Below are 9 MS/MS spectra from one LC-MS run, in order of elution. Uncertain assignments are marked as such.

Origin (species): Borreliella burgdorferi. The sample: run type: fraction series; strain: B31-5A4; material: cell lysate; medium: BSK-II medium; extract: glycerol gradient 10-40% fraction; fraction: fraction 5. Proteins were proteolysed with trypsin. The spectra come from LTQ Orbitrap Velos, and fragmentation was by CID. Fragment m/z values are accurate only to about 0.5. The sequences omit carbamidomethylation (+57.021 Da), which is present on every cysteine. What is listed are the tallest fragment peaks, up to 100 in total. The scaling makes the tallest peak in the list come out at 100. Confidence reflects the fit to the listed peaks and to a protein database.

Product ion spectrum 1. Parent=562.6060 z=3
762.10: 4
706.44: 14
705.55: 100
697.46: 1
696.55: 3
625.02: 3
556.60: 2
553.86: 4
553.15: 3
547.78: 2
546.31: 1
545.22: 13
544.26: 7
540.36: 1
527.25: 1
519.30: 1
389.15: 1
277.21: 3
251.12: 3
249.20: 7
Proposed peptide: YICDN[Deamidated]QDTISSKLK 40%; else YICDNQ[Deamidated]DTISSKLK 30%; else anything else 30%
Assignments for the first candidate:
- a2, 249.20
- b2, 277.21
- y5-18, 544.26
- y5-17, 545.22
- y5-17 isotope, 546.31
- b9-18(2+), 553.86
- y12-18(2+), 696.55
- y12(2+), 705.55

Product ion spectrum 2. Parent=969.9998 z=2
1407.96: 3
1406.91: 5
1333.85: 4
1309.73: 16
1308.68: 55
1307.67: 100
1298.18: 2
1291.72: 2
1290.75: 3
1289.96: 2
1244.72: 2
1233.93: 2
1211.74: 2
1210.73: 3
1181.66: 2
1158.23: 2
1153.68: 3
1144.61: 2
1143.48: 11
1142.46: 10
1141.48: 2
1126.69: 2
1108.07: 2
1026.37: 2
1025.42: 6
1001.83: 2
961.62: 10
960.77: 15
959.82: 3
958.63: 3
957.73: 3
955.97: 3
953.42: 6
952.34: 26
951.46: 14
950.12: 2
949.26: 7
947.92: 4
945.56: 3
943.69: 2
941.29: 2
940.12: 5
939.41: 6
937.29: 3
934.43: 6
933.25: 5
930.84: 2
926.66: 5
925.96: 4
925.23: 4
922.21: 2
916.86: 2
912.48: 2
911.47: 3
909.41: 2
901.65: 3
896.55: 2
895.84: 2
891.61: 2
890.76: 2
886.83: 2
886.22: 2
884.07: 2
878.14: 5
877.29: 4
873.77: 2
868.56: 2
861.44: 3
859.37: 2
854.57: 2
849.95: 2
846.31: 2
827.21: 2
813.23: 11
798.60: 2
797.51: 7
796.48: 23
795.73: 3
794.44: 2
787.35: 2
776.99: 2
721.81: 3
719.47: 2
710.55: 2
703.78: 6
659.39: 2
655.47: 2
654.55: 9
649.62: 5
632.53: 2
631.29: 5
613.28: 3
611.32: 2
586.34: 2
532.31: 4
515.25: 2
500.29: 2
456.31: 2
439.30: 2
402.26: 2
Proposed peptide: ALESMVPGKNDFPYTIR as its M+1 isotope 99%
Bond coverage: 8 of 16
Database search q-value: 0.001
Assignments:
- b5, 532.31
- b6-18, 613.28
- y11(2+), 654.55
- y6, 796.48
- y6 isotope, 797.51
- y14(2+), 813.23
- y7, 911.47
- parent-18(2+), 960.77
- y8, 1025.42
- y8 isotope, 1026.37
- b11, 1142.46
- y9, 1153.68
- y10, 1210.73
- y10 isotope, 1211.74
- y11, 1307.67
- y11 isotope, 1308.68

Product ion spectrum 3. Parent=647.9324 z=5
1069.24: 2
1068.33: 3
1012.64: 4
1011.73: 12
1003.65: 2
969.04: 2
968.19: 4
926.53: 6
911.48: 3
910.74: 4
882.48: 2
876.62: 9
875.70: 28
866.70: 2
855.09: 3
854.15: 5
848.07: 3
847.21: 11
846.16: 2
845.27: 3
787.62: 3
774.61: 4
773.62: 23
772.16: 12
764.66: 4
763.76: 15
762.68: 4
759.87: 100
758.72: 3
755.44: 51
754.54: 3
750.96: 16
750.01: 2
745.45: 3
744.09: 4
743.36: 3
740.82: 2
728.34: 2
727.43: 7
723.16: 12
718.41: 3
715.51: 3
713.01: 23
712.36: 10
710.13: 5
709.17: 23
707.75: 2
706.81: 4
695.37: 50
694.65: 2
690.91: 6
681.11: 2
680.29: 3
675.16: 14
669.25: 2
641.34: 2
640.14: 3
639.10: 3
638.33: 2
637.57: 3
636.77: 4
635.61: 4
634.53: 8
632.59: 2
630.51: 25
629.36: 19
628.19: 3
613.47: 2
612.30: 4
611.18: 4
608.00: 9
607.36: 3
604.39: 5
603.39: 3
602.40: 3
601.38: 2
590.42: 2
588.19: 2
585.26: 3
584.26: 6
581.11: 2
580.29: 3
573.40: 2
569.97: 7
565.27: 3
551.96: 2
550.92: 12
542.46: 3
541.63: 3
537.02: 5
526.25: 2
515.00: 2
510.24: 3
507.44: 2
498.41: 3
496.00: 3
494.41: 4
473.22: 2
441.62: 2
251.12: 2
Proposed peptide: SLEEPM[Oxidation]RQIISNAGFEGSIYIHQIKTEK as its M+1 isotope 65%; else SLEEPM[Oxidation]RQIISN[Deamidated]AGFEGSIYIHQIKTEK 5%; else SLEEPM[Oxidation]RQIISNAGFEGSIYIHQ[Deamidated]IKTEK 5%; else anything else 25%
Assignments for the first candidate:
- b9(2+), 550.92
- a6 or y18(3+), 675.16
- y12(2+), 709.17
- y19(3+), 712.36
- b14(2+), 772.16
- y13(2+), 773.62
- y14(2+), 847.21
- y15(2+), 875.70
- y18(2+), 1011.73

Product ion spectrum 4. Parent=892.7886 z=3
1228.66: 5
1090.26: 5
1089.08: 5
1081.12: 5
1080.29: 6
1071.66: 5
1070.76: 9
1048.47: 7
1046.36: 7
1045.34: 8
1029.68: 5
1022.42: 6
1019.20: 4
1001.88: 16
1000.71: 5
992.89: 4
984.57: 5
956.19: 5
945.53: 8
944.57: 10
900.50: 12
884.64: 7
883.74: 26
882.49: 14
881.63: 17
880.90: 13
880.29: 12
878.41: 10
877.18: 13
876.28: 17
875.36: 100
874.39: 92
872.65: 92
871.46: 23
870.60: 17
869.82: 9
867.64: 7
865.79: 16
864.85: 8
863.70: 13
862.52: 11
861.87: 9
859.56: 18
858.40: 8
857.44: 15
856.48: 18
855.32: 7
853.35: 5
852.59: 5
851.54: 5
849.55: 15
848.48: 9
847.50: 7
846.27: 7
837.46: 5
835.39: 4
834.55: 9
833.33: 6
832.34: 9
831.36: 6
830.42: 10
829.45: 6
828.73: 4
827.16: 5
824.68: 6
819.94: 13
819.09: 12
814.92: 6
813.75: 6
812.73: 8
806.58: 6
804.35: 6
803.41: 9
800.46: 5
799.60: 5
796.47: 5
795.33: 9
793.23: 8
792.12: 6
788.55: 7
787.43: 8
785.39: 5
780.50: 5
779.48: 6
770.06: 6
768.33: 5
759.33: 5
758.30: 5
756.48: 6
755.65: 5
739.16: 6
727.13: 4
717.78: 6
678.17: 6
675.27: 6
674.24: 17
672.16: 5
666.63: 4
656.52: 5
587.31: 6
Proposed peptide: MEAAEKNIAELYNQGILISNSGGPR as its M+1 isotope 50%; else MEAAEKNIAELYN[Deamidated]QGILISNSGGPR 5%; else anything else 45%
Assignments for the first candidate:
- y6, 587.31
- y7, 674.24
- y7 isotope, 675.27
- y8, 787.43
- b14(2+), 803.41
- b15(2+), 832.34
- y16(2+), 859.56
- y9, 900.50
- b18(2+), 1001.88
- y11, 1070.76
- y11 isotope, 1071.66

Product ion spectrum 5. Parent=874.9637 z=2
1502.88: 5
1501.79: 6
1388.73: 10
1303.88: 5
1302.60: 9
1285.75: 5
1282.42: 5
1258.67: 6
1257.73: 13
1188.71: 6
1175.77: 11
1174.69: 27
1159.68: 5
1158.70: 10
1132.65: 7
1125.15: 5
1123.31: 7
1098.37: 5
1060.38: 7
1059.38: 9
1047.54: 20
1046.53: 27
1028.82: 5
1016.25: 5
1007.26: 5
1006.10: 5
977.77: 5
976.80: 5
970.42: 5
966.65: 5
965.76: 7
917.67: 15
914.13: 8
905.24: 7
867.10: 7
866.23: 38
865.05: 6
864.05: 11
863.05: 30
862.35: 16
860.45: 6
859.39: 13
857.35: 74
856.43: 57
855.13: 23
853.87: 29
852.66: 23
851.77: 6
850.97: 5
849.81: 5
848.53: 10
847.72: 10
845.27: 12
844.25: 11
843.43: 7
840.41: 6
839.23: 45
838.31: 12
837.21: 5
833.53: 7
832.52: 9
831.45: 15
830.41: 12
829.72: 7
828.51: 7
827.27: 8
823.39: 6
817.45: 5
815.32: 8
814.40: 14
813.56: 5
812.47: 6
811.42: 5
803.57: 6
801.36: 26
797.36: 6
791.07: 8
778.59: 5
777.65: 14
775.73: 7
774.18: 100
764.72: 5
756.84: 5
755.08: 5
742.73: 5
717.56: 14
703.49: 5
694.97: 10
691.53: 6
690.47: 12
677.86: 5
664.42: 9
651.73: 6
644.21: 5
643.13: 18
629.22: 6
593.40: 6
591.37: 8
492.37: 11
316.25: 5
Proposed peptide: SDLMQKENIVVMLTK 99%
Precursor mass error: -4.8 ppm
Bond coverage: 13 of 14
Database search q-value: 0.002
Assignments:
- b3, 316.25
- y4, 492.37
- y5, 591.37
- y11-18(2+), 643.13
- y6, 690.47
- y6 isotope, 691.53
- b12(2+), 694.97
- b6, 703.49
- y12(2+), 717.56
- y13(2+), 774.18
- y7, 803.57
- b7-18, 814.40
- y14(2+), 831.45
- parent-18(2+), 866.23
- y8, 917.67
- y9, 1046.53
- y9 isotope, 1047.54
- b9, 1059.38
- b9 isotope, 1060.38
- b10, 1158.70
- b10 isotope, 1159.68
- y10, 1174.69
- y10 isotope, 1175.77
- b11, 1257.73
- b11 isotope, 1258.67
- y11-17, 1285.75
- y11, 1302.60
- b12, 1388.73
- b13, 1501.79
- b13 isotope, 1502.88

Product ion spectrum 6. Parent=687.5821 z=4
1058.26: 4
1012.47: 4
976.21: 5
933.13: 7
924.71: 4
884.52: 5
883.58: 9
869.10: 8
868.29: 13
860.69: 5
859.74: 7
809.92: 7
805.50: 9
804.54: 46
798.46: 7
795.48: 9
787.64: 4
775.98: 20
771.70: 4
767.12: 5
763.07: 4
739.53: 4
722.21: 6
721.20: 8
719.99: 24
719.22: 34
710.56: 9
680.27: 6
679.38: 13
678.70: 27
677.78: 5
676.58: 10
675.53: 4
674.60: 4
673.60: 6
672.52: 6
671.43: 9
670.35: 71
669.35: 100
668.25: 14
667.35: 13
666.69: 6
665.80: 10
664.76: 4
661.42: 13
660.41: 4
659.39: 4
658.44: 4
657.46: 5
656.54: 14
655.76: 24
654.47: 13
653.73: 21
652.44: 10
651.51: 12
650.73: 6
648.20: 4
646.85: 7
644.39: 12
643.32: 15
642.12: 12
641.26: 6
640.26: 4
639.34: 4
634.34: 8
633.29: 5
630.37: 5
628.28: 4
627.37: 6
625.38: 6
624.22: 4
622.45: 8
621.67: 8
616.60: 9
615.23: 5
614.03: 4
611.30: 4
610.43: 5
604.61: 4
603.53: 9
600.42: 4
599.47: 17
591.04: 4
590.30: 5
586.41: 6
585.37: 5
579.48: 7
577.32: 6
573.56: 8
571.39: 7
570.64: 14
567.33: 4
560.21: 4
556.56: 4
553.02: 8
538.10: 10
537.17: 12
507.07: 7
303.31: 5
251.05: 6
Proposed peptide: VLHESFGIEQGLMTTVHAYTN[Deamidated]DQR 60%; else VLHESFGIEQGLMTTVHAYTNDQ[Deamidated]R 15%; else anything else 25%
Assignments for the first candidate:
- y2, 303.31
- y9(2+), 553.02
- b11(2+), 599.47
- y10(2+), 603.53
- y5, 634.34
- b12(2+), 655.76
- y18(3+), 679.38
- y12(2+), 719.22
- y13(2+), 775.98
- y14-18(2+), 795.48
- y14(2+), 804.54
- y7, 868.29
- y7 isotope, 869.10
- b8 or y23(3+), 883.58
- b9, 1012.47

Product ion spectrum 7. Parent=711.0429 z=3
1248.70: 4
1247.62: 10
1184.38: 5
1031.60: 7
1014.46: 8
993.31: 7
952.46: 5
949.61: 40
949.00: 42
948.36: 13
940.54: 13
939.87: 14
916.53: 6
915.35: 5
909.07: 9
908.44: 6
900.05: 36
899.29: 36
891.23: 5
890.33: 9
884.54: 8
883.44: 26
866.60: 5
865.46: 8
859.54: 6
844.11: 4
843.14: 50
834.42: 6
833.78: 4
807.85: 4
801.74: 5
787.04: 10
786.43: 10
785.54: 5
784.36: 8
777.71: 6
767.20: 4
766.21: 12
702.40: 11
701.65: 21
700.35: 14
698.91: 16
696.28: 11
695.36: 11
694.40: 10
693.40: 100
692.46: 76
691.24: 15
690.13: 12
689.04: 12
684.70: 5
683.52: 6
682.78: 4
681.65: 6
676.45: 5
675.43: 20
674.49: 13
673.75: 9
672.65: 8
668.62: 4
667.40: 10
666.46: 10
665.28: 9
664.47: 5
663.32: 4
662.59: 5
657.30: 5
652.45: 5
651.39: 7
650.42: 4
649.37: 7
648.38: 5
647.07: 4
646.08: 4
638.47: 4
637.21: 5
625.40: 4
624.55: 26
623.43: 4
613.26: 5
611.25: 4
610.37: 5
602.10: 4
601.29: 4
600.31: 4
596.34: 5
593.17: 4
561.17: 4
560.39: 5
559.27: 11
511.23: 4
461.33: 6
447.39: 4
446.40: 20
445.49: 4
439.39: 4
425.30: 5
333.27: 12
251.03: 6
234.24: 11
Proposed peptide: AGSVVDAIAVSEDDEILLVSK as its M+1 isotope 99%
Bond coverage: 10 of 20
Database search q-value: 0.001
Assignments:
- y2, 234.24
- y3, 333.27
- y4, 446.40
- y4 isotope, 447.39
- b6-18, 511.23
- y5, 559.27
- y5 isotope, 560.39
- b7, 600.31
- y11(2+), 624.55
- y6, 672.65
- y12(2+), 673.75
- b8-18, 695.36
- y13-18(2+), 700.35
- y14(2+), 766.21
- b9, 784.36
- b9 isotope, 785.54
- b16(2+), 786.43
- b17(2+), 843.14
- b10, 883.44
- b10 isotope, 884.54
- b18(2+), 899.29
- y8, 916.53
- b19(2+), 949.00
- y9-17, 1014.46
- y9, 1031.60
- y11, 1247.62
- y11 isotope, 1248.70

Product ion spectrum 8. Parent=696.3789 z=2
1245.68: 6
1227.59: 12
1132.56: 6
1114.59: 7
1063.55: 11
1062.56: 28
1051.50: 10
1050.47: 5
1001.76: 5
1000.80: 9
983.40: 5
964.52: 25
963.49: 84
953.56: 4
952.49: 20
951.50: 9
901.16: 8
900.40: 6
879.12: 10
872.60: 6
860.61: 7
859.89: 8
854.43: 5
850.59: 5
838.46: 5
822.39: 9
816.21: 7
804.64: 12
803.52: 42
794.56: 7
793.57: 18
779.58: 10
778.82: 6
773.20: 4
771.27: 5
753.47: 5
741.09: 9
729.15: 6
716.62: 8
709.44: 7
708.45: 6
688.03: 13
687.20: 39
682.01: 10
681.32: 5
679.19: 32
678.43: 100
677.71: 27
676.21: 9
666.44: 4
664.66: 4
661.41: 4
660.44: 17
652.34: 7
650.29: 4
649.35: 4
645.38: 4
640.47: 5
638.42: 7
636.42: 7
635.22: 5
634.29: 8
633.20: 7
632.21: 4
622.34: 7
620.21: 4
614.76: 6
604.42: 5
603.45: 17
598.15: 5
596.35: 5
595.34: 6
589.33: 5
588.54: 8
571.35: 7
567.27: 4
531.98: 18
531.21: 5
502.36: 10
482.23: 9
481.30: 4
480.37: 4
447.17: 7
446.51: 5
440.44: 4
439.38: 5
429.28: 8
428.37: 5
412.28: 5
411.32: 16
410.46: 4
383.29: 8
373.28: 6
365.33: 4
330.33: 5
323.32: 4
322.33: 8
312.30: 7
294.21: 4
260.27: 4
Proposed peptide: ESIVCSLTEILK 99%
Precursor mass error: +3.9 ppm
Bond coverage: 8 of 11
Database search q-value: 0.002
Assignments:
- y2, 260.27
- y3, 373.28
- b4-18, 411.32
- b4-18 isotope, 412.28
- b4, 429.28
- y8(2+), 482.23
- y4, 502.36
- y9(2+), 531.98
- b5-18, 571.35
- y5, 603.45
- y5 isotope, 604.42
- b6, 676.21
- parent-18(2+), 687.20
- y7, 803.52
- y7 isotope, 804.64
- y8, 963.49
- y8 isotope, 964.52
- y9, 1062.56
- y9 isotope, 1063.55
- b10-18, 1114.59
- b10, 1132.56
- b11-18, 1227.59

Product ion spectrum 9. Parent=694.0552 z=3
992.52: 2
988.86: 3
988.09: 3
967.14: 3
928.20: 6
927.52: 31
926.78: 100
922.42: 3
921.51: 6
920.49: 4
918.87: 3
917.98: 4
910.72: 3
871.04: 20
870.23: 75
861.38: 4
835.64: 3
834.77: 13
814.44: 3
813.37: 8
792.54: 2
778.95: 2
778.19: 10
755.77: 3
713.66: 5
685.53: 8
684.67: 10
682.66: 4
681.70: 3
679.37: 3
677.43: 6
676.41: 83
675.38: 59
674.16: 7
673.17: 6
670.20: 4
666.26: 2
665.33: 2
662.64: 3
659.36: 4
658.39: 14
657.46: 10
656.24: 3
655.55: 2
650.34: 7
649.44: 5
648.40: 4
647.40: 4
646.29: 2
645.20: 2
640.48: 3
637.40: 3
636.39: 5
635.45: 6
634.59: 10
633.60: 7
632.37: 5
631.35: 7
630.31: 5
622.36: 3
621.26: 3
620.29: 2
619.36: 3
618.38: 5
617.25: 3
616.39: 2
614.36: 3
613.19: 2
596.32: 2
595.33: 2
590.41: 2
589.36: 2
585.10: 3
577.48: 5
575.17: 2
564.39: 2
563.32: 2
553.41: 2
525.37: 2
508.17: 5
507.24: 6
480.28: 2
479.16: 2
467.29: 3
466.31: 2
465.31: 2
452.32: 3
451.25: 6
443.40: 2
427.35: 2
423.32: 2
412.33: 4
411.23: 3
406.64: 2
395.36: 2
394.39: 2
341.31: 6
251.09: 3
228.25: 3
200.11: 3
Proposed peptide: NLIALESAVNKLN[Deamidated]EFYIK 70%; else NLIALESAVNKLNEFYIK as its M+1 isotope 20%
Assignments for the first candidate:
- b2, 228.25
- b3, 341.31
- b4, 412.33
- y3, 423.32
- b5, 525.37
- y13(2+), 778.19
- y14(2+), 834.77
- y15(2+), 870.23
- y16(2+), 926.78
- y7, 927.52